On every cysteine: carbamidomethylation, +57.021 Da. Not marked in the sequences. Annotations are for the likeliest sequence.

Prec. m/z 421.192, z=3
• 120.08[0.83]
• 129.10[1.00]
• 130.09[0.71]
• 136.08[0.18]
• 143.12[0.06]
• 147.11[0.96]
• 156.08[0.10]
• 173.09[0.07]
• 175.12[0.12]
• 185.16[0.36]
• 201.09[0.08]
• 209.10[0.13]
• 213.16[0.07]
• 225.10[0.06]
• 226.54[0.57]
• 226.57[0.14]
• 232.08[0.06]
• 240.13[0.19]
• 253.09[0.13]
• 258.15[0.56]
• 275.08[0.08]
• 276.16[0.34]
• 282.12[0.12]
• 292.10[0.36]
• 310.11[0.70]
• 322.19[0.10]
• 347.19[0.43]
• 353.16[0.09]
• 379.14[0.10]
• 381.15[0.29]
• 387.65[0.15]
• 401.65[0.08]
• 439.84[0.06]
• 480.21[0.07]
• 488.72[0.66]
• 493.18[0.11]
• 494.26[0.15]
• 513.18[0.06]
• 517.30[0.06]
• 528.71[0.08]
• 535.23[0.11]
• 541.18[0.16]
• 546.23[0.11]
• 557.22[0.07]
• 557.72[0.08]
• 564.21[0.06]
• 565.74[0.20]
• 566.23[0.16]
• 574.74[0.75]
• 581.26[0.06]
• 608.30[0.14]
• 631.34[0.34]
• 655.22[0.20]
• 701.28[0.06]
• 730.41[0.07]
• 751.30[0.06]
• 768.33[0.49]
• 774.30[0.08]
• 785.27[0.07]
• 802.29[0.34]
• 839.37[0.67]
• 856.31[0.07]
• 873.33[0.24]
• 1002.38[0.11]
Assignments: 120.08 = immonium F, 129.10 = y1-18, 130.09 = y1-17, 143.12 = a2, 147.11 = y1, 173.09 = int. AE-28, 201.09 = int. AE, 209.10 = int. HA, 225.10 = int. DH-28, 232.08 = int. AC, 253.09 = int. DH, 258.15 = a3, 275.08 = int. CN, 276.16 = y2, 310.11 = int. GDH, 347.19 = y3, 381.15 = int. GDHA, 480.21 = y8-17^2, 488.72 = y8^2, 493.18 = int. ACNF, 494.26 = y4, 546.23 = y9^2, 565.74 = y10-18^2, 566.23 = y10-17^2, 574.74 = y10^2, 608.30 = y5, 768.33 = y6, 839.37 = y7
First choice: IGDHACNFAEK
Estimated confidence: 99%
Monoisotopic mass: 1260.5557 Da | Matched intensity: 66% | Cleavages seen: 10 of 10 | From protein: Phosphate-specific transport system accessory protein PhoU (Ferpe_1798, H9UEA8) | Organism: Fervidobacterium pennivorans | Order not fixed by the main ion series: none

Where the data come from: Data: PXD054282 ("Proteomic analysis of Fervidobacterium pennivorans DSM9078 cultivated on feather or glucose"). Biological source: Fervidobacterium pennivorans DSM 9078. The sample: strain: DSM 9078; genome: CP003260. Digest: trypsin. Mass spectrometer used: Orbitrap Exploris 480.